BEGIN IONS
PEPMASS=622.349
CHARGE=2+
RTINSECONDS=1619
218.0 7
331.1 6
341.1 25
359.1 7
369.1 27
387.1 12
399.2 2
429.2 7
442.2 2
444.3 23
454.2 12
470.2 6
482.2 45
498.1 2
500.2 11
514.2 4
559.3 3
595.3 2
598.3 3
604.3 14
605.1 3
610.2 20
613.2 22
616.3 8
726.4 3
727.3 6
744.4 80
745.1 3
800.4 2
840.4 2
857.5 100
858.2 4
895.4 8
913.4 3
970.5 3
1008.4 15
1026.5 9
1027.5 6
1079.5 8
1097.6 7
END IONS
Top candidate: TPSTGSVPVALSK, probability 0.20; alternatively IEEKIDLEVR, probability 0.20
Peak labels under the best match:
359.1,a(4)+
369.1,b(4)-H2O+
387.1,b(4)+
429.2,y(9)++
444.3,b(5)+
500.2,y(5)-NH3+
613.2,p-H2O++
727.3,b(8)+
800.4,y(8)+
840.4,y(9)-NH3+
857.5,y(9)+
1079.5,b(12)-H2O+
1097.6,b(12)+

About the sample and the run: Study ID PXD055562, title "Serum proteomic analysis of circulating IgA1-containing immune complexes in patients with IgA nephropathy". Sampled organism(s): Homo sapiens. The study asks which serum proteins travel with IgA1 in circulating immune complexes in IgA nephropathy. Serum IgA1 from patients and healthy controls was purified and separated by size exclusion chromatography into three molecular forms: immune complexes, polymeric IgA1 and monomeric IgA1. Each form was proteolytically digested and its proteome profiled by LC-MS. The sample: material: blood serum; extract: monomeric IgA1 fraction. The protein sample was treated with trypsin for digestion. These spectra were measured on LTQ Orbitrap Velos. MS2 resolution: low (0.5 m/z tolerance).